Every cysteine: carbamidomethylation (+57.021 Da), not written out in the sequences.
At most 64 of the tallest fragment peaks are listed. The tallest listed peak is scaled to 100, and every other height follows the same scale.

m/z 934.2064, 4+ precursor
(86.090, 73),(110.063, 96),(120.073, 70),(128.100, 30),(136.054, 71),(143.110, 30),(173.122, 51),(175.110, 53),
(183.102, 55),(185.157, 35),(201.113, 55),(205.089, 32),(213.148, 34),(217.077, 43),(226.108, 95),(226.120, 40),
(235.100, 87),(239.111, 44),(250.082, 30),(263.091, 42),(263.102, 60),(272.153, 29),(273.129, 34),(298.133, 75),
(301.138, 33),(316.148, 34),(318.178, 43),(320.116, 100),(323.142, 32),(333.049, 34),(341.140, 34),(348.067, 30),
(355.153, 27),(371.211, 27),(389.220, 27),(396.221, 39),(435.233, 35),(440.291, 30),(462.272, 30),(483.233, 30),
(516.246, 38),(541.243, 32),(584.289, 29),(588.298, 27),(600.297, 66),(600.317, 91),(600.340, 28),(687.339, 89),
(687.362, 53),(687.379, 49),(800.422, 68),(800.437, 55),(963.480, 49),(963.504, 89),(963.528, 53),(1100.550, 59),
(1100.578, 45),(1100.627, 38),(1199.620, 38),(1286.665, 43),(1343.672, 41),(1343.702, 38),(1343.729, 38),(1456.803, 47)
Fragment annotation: no ion series assigned
Interpretation: unidentified

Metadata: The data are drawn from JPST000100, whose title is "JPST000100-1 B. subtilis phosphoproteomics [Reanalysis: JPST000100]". This sample is of Bacillus subtilis origin. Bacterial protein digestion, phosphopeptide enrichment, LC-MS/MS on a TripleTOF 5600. Conditions of this sample: extract: phosphopeptide enrichment. Enzymatic digestion was performed using trypsin. Instrument for these spectra: TripleTOF 5600.